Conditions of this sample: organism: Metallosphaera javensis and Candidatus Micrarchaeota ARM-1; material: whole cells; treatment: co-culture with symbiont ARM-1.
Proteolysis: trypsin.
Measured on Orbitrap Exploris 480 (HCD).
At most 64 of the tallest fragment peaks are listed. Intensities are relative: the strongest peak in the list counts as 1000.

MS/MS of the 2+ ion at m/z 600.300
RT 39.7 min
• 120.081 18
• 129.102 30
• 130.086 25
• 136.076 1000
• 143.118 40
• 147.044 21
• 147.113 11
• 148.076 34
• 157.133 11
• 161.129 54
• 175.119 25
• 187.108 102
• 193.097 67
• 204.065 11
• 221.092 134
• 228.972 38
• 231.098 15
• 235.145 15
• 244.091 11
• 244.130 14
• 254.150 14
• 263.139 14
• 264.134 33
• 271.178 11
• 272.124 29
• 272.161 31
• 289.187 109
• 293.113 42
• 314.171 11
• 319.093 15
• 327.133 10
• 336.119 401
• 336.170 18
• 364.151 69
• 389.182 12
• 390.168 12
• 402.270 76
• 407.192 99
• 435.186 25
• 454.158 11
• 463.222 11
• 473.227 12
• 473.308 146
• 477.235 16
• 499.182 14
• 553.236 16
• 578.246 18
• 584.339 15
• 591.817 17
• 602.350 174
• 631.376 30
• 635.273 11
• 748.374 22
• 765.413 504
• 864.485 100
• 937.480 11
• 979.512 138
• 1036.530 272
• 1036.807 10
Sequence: unassigned
Observed mass: 1198.585 Da